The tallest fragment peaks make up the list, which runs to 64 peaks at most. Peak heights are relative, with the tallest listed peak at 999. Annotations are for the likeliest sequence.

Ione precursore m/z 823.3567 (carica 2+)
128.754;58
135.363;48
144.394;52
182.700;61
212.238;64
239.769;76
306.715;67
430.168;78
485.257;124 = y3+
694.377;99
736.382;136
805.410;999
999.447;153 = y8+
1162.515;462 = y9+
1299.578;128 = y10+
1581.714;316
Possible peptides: {"AM[Oxidation]QHYEQAADYFR": "90%"}
Precursor error: -0.1 ppm | Backbone bonds with an ion: 4 of 12 | Precursor neutral mass: 1644.699 Da | Residues the ladder does not order: A1-Q3, E6-D10, Y11-R13

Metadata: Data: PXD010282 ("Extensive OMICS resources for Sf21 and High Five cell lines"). Species in the dataset: Spodoptera frugiperda and Trichoplusia ni. Sample details: strain: High Five; material: cells; extract: tryptic peptides, high pH reversed-phase prefractionated; method: MaxQuant Andromeda peak list, HCD FTMS. Digestion was done with trypsin. Fragment m/z values are singly charged equivalents where a charge could be assigned, and as recorded otherwise.